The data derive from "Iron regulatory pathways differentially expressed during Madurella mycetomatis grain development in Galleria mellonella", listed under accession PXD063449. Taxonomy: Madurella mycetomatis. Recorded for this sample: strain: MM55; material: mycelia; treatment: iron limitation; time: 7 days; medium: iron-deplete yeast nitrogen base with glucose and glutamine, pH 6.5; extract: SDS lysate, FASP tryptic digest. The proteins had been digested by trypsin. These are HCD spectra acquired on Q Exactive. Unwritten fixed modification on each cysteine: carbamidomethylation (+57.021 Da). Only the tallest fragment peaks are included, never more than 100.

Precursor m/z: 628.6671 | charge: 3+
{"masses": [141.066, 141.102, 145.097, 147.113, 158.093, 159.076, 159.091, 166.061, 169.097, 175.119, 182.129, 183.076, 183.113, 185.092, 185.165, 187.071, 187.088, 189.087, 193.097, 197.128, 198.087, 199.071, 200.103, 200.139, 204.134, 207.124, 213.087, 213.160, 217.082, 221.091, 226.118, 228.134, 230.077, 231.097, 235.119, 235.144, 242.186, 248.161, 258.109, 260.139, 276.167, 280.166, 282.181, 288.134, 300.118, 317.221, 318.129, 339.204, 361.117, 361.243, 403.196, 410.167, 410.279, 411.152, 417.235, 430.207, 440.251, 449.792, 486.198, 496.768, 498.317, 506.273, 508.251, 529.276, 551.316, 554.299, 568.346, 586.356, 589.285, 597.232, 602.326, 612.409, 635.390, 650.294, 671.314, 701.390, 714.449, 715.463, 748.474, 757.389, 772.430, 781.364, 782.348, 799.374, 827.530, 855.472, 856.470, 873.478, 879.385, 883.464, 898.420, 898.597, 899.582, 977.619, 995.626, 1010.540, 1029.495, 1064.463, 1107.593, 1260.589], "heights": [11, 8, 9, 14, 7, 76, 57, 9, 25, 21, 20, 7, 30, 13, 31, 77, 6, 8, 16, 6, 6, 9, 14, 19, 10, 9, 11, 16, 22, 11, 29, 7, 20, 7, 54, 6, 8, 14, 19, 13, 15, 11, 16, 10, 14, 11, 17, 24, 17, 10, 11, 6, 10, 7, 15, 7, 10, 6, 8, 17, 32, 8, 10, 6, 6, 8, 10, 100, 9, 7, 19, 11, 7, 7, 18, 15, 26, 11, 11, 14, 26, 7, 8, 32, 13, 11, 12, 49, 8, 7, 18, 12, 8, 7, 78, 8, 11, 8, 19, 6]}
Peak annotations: 147.113 = y1; 248.161 = y2; 361.243 = y3; 586.356 = y5; 714.449 = y6; 827.530 = y7; 449.792 = y8^2; 995.626 = y9; 498.317 = y9^2; 187.071 = b2; 258.109 = b3; 568.346 = y5-H2O; 977.619 = y9-H2O; 159.076 = a2; 282.181 = internal PAI; 300.118 = internal SET-H2O; 318.129 = internal SET; 339.204 = internal PQI; 410.279 = internal PAIK; 440.251 = internal PQIT; 635.390 = internal PAIKPQ; 159.091 = imm(W)
Candidate sequences: {"DAAQSETWPAIKPQITK": "near certain"}
Modifications: none
Elemental formula: C84H134N22O27
Theoretical neutral mass: 1882.9789 Da
Cleavages seen: 10 of 16
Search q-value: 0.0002
Species: Madurella mycetomatis
Residues whose order the peaks leave open: D1-A2, Q4-W8, P13-Q14